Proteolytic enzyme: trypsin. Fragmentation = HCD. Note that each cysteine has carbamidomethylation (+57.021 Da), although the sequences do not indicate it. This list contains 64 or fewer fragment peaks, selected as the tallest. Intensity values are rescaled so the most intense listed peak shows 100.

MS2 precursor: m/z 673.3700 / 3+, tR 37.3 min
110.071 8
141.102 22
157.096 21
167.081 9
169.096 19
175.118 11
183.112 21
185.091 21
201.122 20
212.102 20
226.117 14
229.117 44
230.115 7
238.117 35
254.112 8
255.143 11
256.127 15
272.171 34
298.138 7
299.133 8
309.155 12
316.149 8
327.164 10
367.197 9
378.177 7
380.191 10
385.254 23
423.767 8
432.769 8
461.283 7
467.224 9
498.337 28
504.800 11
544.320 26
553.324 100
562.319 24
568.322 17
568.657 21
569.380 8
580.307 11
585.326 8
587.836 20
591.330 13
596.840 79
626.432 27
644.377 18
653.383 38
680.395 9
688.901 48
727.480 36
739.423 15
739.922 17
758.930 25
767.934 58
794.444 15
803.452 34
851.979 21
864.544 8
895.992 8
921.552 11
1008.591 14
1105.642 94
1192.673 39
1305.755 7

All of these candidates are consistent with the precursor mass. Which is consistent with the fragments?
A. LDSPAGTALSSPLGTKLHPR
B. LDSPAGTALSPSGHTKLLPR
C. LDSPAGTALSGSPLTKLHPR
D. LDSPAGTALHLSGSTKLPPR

Option B, LDSPAGTALSPSGHTKLLPR. b and y ions with a match: 17 for A, 25 for B, 17 for C and 13 for D.

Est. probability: 0.99
Ion assignments:
mz,ion
110.07,H immonium
141.10,internal PA-CO
157.10,internal SP-CO
167.08,internal SP-H2O
169.10,internal PA
175.12,y1
185.09,internal SP
201.12,a2
226.12,internal PAG
229.12,b2
238.12,internal SPA-H2O
255.14,y2-NH3
256.13,internal SPA
272.17,y2
298.14,b3-H2O
316.15,b3
327.16,internal PAGT
385.25,y3
423.77,y7-H2O++
432.77,y7++
461.28,y8++
498.34,y4
504.80,y9++
544.32,y10-H2O++
553.32,y10++
568.32,y17+++
568.66,y17+++ isotope
587.84,y11-H2O++
596.84,y11++
626.43,y5
644.38,y12-H2O++
653.38,y12++
688.90,y13++
727.48,y6
739.42,y14++
739.92,y14++ isotope
758.93,y15-H2O++
767.93,y15++
794.44,y16-H2O++
803.45,y16++
851.98,y17++
864.54,y7
921.55,y8
1008.59,y9
1105.64,y10
1192.67,y11
1305.76,y12